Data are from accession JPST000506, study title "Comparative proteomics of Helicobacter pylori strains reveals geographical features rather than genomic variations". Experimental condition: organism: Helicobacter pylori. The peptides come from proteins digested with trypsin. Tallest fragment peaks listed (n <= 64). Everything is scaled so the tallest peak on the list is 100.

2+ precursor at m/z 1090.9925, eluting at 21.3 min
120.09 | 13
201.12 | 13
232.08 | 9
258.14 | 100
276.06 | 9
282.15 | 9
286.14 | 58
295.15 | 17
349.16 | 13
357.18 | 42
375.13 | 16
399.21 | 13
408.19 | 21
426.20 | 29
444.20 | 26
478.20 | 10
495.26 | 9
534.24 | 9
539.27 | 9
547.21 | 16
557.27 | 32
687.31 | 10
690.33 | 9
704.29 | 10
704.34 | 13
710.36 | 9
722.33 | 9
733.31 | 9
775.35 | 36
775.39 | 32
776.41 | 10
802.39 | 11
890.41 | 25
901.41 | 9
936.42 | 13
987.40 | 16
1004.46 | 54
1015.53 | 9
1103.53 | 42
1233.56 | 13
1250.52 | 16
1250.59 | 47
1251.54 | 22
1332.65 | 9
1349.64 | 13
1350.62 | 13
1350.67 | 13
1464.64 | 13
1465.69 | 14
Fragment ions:
399.21,y3
704.34,y6
775.39,y7
890.41,y8
1004.46,y9
1103.53,y10
1250.59,y11
1349.64,y12
286.14,b2
357.18,b3
444.20,b4
295.15,y2-NH3
539.27,y5-H2O
1233.56,y11-NH3
1332.65,y12-NH3
426.20,b4-H2O
258.14,a2
201.12,SL internal
ID: [Carbamidomethyl]-DLASLC[Carbamidomethyl]DVFVNDAFGTSHR
Probability correct: 60%
Other possibilities: D[Carbamidomethyl]LASLC[Carbamidomethyl]DVFVNDAFGTSHR (10%)
The site of the modification is ambiguous.
Precursor neutral mass: 2179.970 Da